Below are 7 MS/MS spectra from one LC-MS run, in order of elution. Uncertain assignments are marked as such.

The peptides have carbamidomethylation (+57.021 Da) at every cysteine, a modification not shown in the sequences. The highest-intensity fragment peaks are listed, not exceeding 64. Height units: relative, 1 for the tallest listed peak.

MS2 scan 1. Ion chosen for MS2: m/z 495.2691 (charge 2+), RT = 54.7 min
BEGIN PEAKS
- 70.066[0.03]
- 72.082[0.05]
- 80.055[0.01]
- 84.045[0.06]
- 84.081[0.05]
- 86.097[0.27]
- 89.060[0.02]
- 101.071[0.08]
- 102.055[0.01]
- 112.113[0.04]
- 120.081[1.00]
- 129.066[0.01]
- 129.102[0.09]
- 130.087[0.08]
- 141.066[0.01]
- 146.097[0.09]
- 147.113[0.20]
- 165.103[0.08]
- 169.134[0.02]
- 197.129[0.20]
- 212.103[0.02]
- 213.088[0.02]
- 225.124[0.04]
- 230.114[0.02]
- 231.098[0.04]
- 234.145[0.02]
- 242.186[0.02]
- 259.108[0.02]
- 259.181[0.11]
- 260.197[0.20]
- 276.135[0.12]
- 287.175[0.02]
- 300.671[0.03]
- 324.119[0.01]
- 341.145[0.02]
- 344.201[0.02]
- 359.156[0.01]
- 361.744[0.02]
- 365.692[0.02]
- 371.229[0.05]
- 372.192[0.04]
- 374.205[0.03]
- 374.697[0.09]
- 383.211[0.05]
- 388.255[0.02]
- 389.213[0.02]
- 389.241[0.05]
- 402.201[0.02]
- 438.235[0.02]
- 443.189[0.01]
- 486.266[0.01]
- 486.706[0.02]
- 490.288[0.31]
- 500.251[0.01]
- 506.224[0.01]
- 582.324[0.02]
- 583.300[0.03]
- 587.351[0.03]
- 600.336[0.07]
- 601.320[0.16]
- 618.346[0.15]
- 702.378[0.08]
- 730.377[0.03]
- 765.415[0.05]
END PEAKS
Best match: [-17.0265]-QLFQTELK
ID confidence: 0.99
Other candidates: none found
Protein match: Putative carboxymethylenebutenolidase (sll1298, P73163) | Position in protein: 239-246 | Taxon: Synechocystis sp. | Precursor neutral mass: 988.524 Da
Fragment assignments: {"y1": 147.113, "y2": 260.197, "y3": 389.241, "y4": 490.288, "y5": 618.346, "y6": 765.415, "y6++": 383.211, "b2": 225.124, "b3": 372.192, "b4": 500.251, "y1-H2O": 129.102, "y1-NH3": 130.087, "y2-H2O": 242.186, "y3-H2O": 371.229, "y5-H2O": 600.336, "y5-NH3": 601.320, "y5-H2O++": 300.671, "y6-H2O++": 374.205, "y6-NH3++": 374.697, "a1": 84.045, "a2": 197.129, "a3": 344.201, "p-H2O++": 486.266, "int. QT-H2O": 212.103, "int. TE-H2O": 213.088, "int. QT": 230.114, "int. TE": 231.098, "int. FQ": 276.135, "int. QTE-H2O": 341.145, "int. QTE": 359.156, "int. FQTE": 506.224, "Imm-K-NH3": 84.081, "Imm-L/I": 86.097, "Imm-Q": 101.071, "Imm-E": 102.055, "Imm-F": 120.081}

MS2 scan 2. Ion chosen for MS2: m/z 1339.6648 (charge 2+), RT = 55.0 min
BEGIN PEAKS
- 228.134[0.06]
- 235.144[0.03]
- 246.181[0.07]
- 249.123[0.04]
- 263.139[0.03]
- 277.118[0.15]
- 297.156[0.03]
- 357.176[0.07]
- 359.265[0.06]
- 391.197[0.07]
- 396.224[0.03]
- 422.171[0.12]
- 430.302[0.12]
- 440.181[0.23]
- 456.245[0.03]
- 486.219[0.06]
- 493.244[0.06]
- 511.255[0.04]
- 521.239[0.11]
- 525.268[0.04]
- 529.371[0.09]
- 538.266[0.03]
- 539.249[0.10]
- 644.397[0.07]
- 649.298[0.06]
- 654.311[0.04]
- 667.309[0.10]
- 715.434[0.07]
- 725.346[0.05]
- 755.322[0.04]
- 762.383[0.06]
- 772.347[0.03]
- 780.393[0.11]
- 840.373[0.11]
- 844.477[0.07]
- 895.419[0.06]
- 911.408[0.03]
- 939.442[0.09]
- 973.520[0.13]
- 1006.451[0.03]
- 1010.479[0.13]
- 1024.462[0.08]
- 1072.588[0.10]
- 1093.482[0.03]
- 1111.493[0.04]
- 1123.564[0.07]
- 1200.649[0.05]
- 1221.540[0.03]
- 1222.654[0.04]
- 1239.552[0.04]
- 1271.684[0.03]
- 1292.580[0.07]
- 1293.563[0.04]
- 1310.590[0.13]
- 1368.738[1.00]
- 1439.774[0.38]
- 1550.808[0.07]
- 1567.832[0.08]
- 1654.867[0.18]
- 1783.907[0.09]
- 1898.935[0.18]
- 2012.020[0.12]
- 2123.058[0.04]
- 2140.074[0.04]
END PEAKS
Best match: EFYVQLDESQAPAQVEEADVAIVK
ID confidence: 0.99
Other candidates: none found
Protein match: Sll1873 protein (sll1873, P74135) | Position in protein: 11-34 | Taxon: Synechocystis sp. | Precursor neutral mass: 2677.315 Da
Fragment assignments: {"y2": 246.181, "y3": 359.265, "y4": 430.302, "y5": 529.371, "y6": 644.397, "y7": 715.434, "y8": 844.477, "y9": 973.520, "y10": 1072.588, "y11": 1200.649, "y12": 1271.684, "y13": 1368.738, "y14": 1439.774, "y15": 1567.832, "y16": 1654.867, "y17": 1783.907, "y18": 1898.935, "y19": 2012.020, "y20": 2140.074, "b2": 277.118, "b3": 440.181, "b4": 539.249, "b5": 667.309, "b6": 780.393, "b7": 895.419, "b8": 1024.462, "b9": 1111.493, "b10": 1239.552, "b11": 1310.590, "y15-NH3": 1550.808, "y20-NH3": 2123.058, "b3-H2O": 422.171, "b4-H2O": 521.239, "b5-H2O": 649.298, "b6-H2O": 762.383, "b8-H2O": 1006.451, "b9-H2O": 1093.482, "b10-H2O": 1221.540, "b11-H2O": 1292.580, "b11-NH3": 1293.563, "a2": 249.123, "a4": 511.255, "int. VQ": 228.134, "int. YV-CO": 235.144, "int. YV": 263.139, "int. QAP": 297.156, "int. QLD": 357.176, "int. YVQ": 391.197, "int. PAQV": 396.224, "int. VQLD": 456.245, "int. QLDE": 486.219, "int. PAQVE": 525.268, "int. FYVQ": 538.266, "int. PAQVEE": 654.311}

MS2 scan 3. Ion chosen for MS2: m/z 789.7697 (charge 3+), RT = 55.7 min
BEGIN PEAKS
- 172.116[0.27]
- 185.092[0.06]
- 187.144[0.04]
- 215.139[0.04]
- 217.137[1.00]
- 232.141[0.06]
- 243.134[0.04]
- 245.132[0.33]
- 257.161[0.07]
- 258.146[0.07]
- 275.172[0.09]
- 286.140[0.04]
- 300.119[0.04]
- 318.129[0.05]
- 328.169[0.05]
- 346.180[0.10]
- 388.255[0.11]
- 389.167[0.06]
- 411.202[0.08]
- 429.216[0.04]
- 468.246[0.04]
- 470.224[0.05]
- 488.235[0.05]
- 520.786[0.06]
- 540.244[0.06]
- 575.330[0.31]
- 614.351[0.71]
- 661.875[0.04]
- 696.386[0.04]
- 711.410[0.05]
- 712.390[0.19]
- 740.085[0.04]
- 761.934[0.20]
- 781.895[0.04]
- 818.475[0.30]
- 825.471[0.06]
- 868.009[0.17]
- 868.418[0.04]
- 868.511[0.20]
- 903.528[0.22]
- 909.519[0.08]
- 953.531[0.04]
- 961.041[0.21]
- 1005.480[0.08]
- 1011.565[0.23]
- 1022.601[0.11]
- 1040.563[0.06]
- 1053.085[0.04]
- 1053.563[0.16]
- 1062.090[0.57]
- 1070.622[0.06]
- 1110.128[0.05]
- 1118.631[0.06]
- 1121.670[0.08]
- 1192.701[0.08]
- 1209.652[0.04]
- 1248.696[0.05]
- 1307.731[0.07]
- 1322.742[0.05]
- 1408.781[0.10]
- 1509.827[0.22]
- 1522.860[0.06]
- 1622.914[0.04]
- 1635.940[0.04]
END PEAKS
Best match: MLTTDAVLTVLRPVQDPELQK
ID confidence: 0.99
Other candidates: none found
Protein match: Iron-sulfur cluster carrier protein (mrp, P53383) | Position in protein: 1-21 | Taxon: Synechocystis sp. | Precursor neutral mass: 2366.287 Da
Fragment assignments: {"y2": 275.172, "y3": 388.255, "y5": 614.351, "y9": 1053.563, "y10": 1209.652, "y11": 1322.742, "y11++": 661.875, "y12++": 711.410, "y13": 1522.860, "y13++": 761.934, "y14": 1635.940, "y14++": 818.475, "y15++": 868.009, "y16++": 903.528, "y17++": 961.041, "y18++": 1011.565, "y19++": 1062.090, "y20++": 1118.631, "b2": 245.132, "b3": 346.180, "y2-H2O": 257.161, "y2-NH3": 258.146, "y19-H2O++": 1053.085, "y20-NH3++": 1110.128, "b3-H2O": 328.169, "a2": 217.137, "int. LT-CO": 187.144, "int. LT": 215.139, "int. EL": 243.134, "int. DAV": 286.140, "int. TTD-H2O": 300.119, "int. TTD": 318.129, "int. TTDA": 389.167, "int. PELQ": 468.246, "y15++ 13C": 868.511}

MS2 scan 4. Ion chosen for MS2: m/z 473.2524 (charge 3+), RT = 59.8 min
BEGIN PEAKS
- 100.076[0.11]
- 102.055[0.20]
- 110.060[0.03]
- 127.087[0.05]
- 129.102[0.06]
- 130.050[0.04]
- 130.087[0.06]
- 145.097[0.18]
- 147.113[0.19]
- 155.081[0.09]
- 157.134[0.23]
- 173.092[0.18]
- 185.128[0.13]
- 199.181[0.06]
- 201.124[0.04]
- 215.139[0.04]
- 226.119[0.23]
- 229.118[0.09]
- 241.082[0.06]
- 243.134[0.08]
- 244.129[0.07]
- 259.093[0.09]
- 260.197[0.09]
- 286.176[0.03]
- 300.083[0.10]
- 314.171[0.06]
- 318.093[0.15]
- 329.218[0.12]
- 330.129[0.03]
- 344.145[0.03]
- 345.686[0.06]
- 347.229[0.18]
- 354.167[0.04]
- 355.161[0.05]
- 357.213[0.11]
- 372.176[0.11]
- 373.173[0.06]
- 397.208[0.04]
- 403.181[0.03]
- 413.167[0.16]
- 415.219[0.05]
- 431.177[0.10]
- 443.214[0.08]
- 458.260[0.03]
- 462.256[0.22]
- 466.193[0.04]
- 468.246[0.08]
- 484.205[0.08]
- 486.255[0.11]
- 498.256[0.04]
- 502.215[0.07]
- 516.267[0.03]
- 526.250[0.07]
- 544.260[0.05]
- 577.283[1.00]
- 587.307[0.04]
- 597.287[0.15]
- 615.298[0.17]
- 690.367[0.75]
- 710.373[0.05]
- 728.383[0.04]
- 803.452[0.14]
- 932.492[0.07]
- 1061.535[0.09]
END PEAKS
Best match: ATAIEELIDDSIK
ID confidence: 0.99
Other candidates: none found
Protein match: Trigger factor (tig, Q55511) | Position in protein: 65-77 | Taxon: Synechocystis sp. | Precursor neutral mass: 1416.735 Da
Fragment assignments: {"y1": 147.113, "y2": 260.197, "y3": 347.229, "y4": 462.256, "y5": 577.283, "y6": 690.367, "y6++": 345.686, "y7": 803.452, "y8": 932.492, "y9": 1061.535, "b2": 173.092, "b3": 244.129, "b4": 357.213, "b5": 486.255, "b6": 615.298, "b7": 728.383, "y1-H2O": 129.102, "y1-NH3": 130.087, "y3-H2O": 329.218, "b2-H2O": 155.081, "b3-H2O": 226.119, "b5-H2O": 468.246, "b6-H2O": 597.287, "b7-H2O": 710.373, "a2": 145.097, "a5": 458.260, "a6": 587.307, "int. AI-CO": 157.134, "int. AI": 185.128, "int. SI": 201.124, "int. IE-CO": 215.139, "int. ID": 229.118, "int. EE-H2O": 241.082, "int. IE": 243.134, "int. EE": 259.093, "int. TAI": 286.176, "int. DDS-H2O": 300.083, "int. AIE": 314.171, "int. DDS": 318.093, "int. IDD": 344.145, "int. IEE-H2O": 354.167, "int. IEE": 372.176, "int. TAIE": 415.219, "int. IDDS": 431.177, "int. AIEE": 443.214, "Imm-E": 102.055}

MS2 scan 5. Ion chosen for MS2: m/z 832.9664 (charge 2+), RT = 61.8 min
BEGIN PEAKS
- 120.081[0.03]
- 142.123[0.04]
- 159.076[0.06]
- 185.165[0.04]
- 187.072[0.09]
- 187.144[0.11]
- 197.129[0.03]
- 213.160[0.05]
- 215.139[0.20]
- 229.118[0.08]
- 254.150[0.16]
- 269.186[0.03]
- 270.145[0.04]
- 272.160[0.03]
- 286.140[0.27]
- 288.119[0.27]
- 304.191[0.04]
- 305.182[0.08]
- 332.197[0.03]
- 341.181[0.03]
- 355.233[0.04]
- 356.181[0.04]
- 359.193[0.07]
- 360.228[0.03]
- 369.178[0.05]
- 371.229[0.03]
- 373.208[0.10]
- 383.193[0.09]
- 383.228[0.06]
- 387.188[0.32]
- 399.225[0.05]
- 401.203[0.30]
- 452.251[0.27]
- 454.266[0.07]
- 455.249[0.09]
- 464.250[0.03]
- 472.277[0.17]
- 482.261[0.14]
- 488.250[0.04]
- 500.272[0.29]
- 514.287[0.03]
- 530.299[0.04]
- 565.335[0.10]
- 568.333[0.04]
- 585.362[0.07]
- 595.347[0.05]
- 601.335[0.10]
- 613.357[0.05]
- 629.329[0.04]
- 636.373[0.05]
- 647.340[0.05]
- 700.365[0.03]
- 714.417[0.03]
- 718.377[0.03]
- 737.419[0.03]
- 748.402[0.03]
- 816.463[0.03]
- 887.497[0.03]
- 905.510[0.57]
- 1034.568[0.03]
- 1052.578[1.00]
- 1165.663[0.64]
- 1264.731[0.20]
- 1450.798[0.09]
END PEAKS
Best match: LTGEVIFAPTAIFGTK
ID confidence: 0.99
Other candidates: none found
Protein match: Slr1841 protein (slr1841, P73409) | Position in protein: 172-187 | Taxon: Synechocystis sp. | Precursor neutral mass: 1663.918 Da
Fragment assignments: {"y3": 305.182, "y4": 452.251, "y5": 565.335, "y6": 636.373, "y7": 737.419, "y9": 905.510, "y10": 1052.578, "y11": 1165.663, "y12": 1264.731, "y14": 1450.798, "b2": 215.139, "b3": 272.160, "b4": 401.203, "b5": 500.272, "b6": 613.357, "y8-H2O": 816.463, "y9-H2O": 887.497, "y10-H2O": 1034.568, "b2-H2O": 197.129, "b3-H2O": 254.150, "b4-H2O": 383.193, "b5-H2O": 482.261, "b6-H2O": 595.347, "a2": 187.144, "a4": 373.208, "a5": 472.277, "a6": 585.362, "int. TG": 159.076, "int. VI-CO": 185.165, "int. GE": 187.072, "int. VI": 213.160, "int. EV": 229.118, "int. APT": 270.145, "int. GEV": 286.140, "int. TGE": 288.119, "int. IFA": 332.197, "int. APTA": 341.181, "int. VIF": 360.228, "int. PTAI": 383.228, "int. TGEV": 387.188, "int. GEVI": 399.225, "int. PTAIF": 530.299, "Imm-F": 120.081}

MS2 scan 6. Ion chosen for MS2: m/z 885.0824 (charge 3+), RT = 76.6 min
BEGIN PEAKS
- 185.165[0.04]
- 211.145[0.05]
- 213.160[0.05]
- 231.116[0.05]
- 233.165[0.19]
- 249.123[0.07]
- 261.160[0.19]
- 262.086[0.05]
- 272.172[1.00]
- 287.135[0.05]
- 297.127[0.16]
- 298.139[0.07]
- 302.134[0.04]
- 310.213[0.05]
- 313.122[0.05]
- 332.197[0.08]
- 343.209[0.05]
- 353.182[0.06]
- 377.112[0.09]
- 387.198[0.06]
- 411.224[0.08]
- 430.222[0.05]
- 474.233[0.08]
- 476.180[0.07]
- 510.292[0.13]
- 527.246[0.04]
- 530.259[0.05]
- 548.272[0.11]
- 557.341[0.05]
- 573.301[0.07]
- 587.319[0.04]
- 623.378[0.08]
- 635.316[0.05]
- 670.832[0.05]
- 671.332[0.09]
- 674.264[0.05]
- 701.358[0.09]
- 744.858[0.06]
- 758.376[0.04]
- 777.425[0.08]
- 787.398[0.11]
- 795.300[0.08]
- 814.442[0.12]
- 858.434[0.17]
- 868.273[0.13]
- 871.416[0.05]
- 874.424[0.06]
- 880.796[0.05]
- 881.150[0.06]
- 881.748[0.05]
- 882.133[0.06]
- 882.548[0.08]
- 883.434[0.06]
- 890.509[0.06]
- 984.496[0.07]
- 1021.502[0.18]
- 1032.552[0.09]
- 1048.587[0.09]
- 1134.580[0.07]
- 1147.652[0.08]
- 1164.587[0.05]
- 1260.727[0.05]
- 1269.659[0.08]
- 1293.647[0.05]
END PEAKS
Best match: FLATDPAAAYITGQTFNVDGGM[+15.9949]VMF
ID confidence: 0.70
Other candidates: FLATDPAAAYITGQTFNVDGGMVM[+15.9949]F, 0.15
Protein match: 3-oxoacyl-[acyl-carrier-protein] reductase (fabG, P73574) | Position in protein: 223-247 | Taxon: Synechocystis sp. | Precursor neutral mass: 2652.225 Da
Fragment assignments, assuming the first: {"y2": 297.127, "b2": 261.160, "b3": 332.197, "b5": 548.272, "b8": 787.398, "b9": 858.434, "b10": 1021.502, "b11": 1134.580, "b5-H2O": 530.259, "a2": 233.165, "int. GGM[+15.9949]": 262.086, "int. TGQ": 287.135, "int. DGGM[+15.9949]": 377.112, "int. PAAAY": 474.233, "int. PAAAYI": 587.319}

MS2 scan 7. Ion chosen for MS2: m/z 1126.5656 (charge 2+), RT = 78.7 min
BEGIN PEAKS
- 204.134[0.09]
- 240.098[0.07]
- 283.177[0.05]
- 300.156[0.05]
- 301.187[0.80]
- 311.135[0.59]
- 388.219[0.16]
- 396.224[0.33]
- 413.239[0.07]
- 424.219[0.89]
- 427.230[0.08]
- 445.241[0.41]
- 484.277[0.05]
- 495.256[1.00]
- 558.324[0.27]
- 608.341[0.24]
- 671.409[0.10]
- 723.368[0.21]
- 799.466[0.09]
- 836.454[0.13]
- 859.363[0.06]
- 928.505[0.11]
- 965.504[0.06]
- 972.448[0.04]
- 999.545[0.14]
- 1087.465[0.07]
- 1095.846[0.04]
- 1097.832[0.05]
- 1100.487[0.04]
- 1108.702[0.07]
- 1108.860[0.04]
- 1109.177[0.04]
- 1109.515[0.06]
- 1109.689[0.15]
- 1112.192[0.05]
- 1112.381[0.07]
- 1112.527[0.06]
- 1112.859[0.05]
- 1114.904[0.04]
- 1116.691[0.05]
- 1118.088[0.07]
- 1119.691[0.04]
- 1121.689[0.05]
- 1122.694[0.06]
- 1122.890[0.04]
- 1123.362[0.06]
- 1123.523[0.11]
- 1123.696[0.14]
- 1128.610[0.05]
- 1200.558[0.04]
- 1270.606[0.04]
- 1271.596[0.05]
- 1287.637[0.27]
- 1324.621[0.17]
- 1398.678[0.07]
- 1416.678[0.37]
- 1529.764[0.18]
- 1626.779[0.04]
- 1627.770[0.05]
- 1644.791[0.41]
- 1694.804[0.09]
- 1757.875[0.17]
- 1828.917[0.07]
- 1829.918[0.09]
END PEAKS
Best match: [-17.0265]-QQALALDIECQAEQILGSPGK
ID confidence: 0.99
Other candidates: none found
Protein match: Universal stress protein Slr1101 (slr1101, P72745) | Position in protein: 37-57 | Taxon: Synechocystis sp. | Precursor neutral mass: 2251.117 Da
Fragment assignments: {"y2": 204.134, "y3": 301.187, "y4": 388.219, "y5": 445.241, "y6": 558.324, "y7": 671.409, "y8": 799.466, "y9": 928.505, "y10": 999.545, "y12": 1287.637, "y13": 1416.678, "y14": 1529.764, "y15": 1644.791, "y16": 1757.875, "y17": 1828.917, "b2": 240.098, "b3": 311.135, "b4": 424.219, "b5": 495.256, "b6": 608.341, "b7": 723.368, "b8": 836.454, "b12": 1324.621, "b15": 1694.804, "y3-H2O": 283.177, "y5-H2O": 427.230, "y12-NH3": 1270.606, "y13-H2O": 1398.678, "y15-H2O": 1626.779, "y15-NH3": 1627.770, "a4": 396.224, "int. ALD": 300.156, "int. LALD": 413.239, "int. EQIL": 484.277, "y17 13C": 1829.918}

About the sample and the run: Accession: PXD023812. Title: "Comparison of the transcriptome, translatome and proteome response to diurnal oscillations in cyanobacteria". The sample was prepared from Synechocystis sp. PCC 6803 substr. GT-I. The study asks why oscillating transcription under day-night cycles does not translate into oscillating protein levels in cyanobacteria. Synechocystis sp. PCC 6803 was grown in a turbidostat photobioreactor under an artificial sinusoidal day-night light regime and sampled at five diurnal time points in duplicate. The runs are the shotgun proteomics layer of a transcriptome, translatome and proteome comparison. The sample: strain: PCC 6803 substrain GT-I; material: cells; medium: BG-11; setting: turbidostat photobioreactor, artificial day-night light regime, 7% CO2. Protein digestion was performed with trypsin. The spectra come from Q Exactive HF, and fragmentation was by HCD.